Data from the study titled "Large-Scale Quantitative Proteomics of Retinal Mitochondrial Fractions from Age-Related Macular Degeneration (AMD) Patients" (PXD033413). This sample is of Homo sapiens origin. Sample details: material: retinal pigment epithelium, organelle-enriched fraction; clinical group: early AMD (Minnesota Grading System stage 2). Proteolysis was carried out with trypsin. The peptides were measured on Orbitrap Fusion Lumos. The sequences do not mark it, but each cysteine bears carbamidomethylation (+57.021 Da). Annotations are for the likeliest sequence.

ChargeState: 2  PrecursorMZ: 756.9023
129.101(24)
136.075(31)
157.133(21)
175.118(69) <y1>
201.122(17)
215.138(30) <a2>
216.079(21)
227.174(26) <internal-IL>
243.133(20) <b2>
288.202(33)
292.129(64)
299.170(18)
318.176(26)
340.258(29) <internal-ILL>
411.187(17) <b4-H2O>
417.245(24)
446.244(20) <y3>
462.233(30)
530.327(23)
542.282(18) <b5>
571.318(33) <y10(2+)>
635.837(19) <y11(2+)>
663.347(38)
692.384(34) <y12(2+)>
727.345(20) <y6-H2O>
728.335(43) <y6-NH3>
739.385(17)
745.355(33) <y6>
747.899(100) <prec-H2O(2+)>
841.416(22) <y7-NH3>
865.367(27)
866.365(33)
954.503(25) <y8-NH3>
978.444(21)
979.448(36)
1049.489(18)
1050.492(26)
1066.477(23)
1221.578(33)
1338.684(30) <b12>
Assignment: ELEGILLPSDRDR (very strong)
Modified residues: none; Formula: C64H109N19O23; Monoisotopic mass: 1511.7944 Da; Matched intensity: 49%; Bonds covered: 7 of 12; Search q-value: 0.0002; Protein's organism: Homo sapiens; Precursor neutral mass: 1511.790 Da